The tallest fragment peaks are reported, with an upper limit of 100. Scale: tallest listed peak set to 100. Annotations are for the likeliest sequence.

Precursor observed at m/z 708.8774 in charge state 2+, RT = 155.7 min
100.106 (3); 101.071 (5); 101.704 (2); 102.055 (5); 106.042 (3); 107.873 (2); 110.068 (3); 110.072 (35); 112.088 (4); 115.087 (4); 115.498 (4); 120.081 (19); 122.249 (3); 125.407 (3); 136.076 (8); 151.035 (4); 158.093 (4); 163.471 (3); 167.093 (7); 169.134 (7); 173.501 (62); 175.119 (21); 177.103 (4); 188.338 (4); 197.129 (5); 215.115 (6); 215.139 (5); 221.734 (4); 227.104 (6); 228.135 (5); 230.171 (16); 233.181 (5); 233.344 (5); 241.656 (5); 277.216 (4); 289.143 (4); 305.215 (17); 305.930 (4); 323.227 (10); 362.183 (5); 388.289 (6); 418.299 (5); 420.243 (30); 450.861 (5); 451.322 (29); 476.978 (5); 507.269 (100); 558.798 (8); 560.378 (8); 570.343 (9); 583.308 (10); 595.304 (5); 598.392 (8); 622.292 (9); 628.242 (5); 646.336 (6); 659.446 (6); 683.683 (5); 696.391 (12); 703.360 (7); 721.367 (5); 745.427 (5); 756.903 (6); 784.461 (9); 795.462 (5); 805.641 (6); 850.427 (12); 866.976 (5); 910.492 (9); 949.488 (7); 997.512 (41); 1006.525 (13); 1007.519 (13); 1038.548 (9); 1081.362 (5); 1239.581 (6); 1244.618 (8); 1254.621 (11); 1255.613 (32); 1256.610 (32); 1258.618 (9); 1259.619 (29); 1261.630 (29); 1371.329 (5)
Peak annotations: {"y1": 175.119, "y5": 507.269, "y6": 622.292, "y7": 721.367, "y9": 997.512, "b1": 420.243, "b2": 583.308, "b3": 696.391, "b4": 795.462, "b5": 910.492, "b7": 1038.548, "y1-NH3": 158.093, "y2-NH3": 215.115, "y3-NH3": 362.183, "y7-H2O": 703.360, "immonium R-NH3": 112.088, "immonium F": 120.081, "immonium Y": 136.076, "whole tag": 305.215}
Sequence: (tmtpro)-DYIVDAGFGR - 0.99
Calculated mass: 1415.7370 Da | Explained intensity: 35% | Cleavages seen: 7 of 9 | Source protein: Arylamine N-acetyltransferase 2 (Nat2, P50295) | Location: 118-127 | Protein's organism: Mus musculus | Measured neutral mass: 1415.740 Da | Residues the ladder does not order: A6-G7, F8-G9

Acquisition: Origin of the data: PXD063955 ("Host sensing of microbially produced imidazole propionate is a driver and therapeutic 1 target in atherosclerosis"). Organism(s): Mus musculus. The protease here was trypsin. Tandem mass spectra were obtained on Orbitrap Fusion by means of HCD fragmentation.